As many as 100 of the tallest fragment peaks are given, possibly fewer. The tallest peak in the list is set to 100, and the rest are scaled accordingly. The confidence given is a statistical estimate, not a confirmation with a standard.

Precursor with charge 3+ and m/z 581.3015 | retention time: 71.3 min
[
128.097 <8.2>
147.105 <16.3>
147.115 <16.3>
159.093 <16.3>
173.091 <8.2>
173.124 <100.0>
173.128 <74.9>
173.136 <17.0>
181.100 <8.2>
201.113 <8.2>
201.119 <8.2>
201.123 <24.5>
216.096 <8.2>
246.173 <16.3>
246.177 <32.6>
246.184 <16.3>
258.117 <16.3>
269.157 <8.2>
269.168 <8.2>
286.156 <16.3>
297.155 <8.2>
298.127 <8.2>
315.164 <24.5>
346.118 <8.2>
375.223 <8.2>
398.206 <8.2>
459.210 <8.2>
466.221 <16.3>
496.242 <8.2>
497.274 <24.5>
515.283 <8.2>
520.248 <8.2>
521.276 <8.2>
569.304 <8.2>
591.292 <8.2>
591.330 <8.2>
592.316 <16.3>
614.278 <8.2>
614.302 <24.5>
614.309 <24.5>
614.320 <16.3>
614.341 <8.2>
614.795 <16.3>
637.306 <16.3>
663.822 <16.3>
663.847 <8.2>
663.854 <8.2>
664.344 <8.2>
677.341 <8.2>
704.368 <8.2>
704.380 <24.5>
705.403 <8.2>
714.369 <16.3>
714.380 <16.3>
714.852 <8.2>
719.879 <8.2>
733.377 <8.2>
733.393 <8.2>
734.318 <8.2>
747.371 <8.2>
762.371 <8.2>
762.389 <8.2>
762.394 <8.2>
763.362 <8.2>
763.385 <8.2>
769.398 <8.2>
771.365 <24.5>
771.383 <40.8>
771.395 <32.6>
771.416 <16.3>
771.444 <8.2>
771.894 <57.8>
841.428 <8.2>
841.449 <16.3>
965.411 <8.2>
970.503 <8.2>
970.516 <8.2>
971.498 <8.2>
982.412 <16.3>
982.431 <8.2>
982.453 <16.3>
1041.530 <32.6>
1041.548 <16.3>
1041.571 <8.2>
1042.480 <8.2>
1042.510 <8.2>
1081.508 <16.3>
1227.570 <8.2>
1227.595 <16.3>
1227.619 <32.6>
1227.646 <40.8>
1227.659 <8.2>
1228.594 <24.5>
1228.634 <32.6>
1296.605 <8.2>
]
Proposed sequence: SLNTVWAEHLSEEVK, 0.99
Modifications: none; Monoisotopic mass: 1740.8683 Da; Precursor error: +8.3 ppm; Share of listed intensity explained: 30%; Backbone bonds with an ion: 12 of 14; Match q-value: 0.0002; Measured neutral mass: 1740.883 Da; Order taken from the database: S1-L2, S11-E12
Interpreted peaks:
- y1+, 147.115
- imm(W), 159.093
- a2+, 173.128
- b2+, 201.123
- y2+, 246.184
- b3-H2O+, 297.155
- b3+, 315.164
- y3+, 375.223
- b4-H2O+, 398.206
- int(LSEE), 459.210
- b5-H2O+, 497.274
- b5+, 515.283
- y5+, 591.292
- y10++, 614.302
- y11++, 663.847
- y11++ isotope, 664.344
- y6+, 704.380
- y12++, 714.369
- y13-H2O++, 762.371
- y13++, 771.383
- y7+, 841.449
- y8+, 970.503
- y9+, 1041.530
- y10+, 1227.595

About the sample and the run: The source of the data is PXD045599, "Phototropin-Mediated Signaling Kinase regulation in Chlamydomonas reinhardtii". The sample originates from Chlamydomonas reinhardtii. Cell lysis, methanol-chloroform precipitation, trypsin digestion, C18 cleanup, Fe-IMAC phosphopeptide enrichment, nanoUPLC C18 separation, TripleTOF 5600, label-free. Proteins were proteolysed with trypsin. MS instrument: TripleTOF 5600.